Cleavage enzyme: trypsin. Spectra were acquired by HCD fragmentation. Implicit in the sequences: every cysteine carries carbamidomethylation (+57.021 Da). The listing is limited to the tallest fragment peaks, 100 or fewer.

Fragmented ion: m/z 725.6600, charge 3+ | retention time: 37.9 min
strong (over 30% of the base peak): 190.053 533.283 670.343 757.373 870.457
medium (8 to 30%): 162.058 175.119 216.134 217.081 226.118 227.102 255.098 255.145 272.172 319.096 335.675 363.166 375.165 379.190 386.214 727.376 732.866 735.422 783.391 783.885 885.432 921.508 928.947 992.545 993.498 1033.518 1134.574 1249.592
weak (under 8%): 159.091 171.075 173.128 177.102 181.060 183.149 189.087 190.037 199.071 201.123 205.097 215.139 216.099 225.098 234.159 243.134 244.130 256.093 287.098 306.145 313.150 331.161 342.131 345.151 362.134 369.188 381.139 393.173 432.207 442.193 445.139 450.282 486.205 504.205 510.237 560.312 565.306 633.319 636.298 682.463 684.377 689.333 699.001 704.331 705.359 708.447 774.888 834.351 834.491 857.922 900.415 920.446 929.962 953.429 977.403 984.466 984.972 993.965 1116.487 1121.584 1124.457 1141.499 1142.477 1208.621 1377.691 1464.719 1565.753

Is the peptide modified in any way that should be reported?
The answer is yes: acetylation on the N-terminus and oxidation on M1.

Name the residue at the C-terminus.
It is arginine (R).

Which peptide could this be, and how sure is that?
{"(+42.01)-M(+15.99)ESGFTSKDTYLSHFNPR": "90%"}

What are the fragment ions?
b1	190.053
y6	757.373
y4	533.283
y5	670.343
y7	870.457
y10	1249.592
y2	272.172
y8	1033.518
y9	1134.574
y1	175.119
y5^2+	335.675
y3	386.214
b2-CH4SO	255.098
b2	319.096
int. SK	216.134
y13^2+	783.391
y12^2+	732.866
y16^2+	928.947
y2-NH3	255.145
a1	162.058
y15^2+	885.432
int. ES	217.081
y6^2+	379.190
int. SKD	331.161
int. TS-H2O	171.075
int. LS-CO	173.128
y12	1464.719
int. SKD-H2O	313.150
y11	1377.691
int. LS	201.123
b4-H2O	445.139
int. KD	244.130
b10	1142.477
int. ES-H2O	199.071
int. TSKD	432.207
int. GF-CO	177.102
y3-NH3	369.188
precursor-CH4SO^3+	704.331
int. GFT	306.145
b3-CH4SO	342.131
int. SHFN	486.205
int. GF	205.097
y17-H2O^2+	984.466
int. SH	225.098
int. TS	189.087
b10-H2O	1124.457
int. SGFT	393.173

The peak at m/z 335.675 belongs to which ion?
That peak, m/z 335.675, is y5^2+: the last 5 residues (HFNPR), charge 2+.

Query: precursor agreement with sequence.
Taking 725.6652 as the calculated m/z, the error equals -7.2 ppm.